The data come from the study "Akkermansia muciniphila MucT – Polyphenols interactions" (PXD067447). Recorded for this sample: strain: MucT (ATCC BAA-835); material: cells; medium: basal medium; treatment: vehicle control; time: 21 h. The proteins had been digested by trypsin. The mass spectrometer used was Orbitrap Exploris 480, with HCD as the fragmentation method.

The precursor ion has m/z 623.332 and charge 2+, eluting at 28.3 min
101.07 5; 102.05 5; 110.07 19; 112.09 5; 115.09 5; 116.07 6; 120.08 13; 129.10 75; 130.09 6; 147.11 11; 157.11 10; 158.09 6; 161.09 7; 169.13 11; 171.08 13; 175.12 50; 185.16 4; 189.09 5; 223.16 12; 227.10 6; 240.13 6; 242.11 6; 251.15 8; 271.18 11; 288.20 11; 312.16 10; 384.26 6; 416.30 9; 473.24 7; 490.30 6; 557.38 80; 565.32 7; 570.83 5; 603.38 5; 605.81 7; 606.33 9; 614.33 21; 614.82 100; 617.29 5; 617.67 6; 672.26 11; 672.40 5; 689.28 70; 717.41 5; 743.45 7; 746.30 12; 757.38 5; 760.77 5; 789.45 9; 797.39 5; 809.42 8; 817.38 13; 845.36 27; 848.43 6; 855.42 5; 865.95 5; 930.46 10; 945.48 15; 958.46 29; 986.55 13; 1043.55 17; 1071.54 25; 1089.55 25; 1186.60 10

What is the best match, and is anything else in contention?
RCGWADGVLLR (prob. 0.99)

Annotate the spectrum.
[(175.12, "y1"), (288.20, "y2"), (557.38, "y5"), (672.40, "y6"), (743.45, "y7"), (986.55, "y9"), (1089.55, "y10"), (689.28, "b6"), (746.30, "b7"), (958.46, "b9"), (1071.54, "b10"), (157.11, "y1-H2O"), (158.09, "y1-NH3"), (271.18, "y2-NH3"), (384.26, "y3-NH3"), (672.26, "b6-NH3"), (930.46, "a9"), (1043.55, "a10"), (614.33, "prec-H2O^2+"), (614.82, "prec-NH3^2+"), (112.09, "imm R-NH3")]

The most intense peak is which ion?
For m/z 614.82, the assignment is prec-NH3^2+: the whole peptide after loss of ammonia.

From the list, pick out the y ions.
y1, y2, y5, y6, y7, y9 and y10.

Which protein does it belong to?
Adenylosuccinate synthetase (purA, B2UPQ6), residues 304 to 314.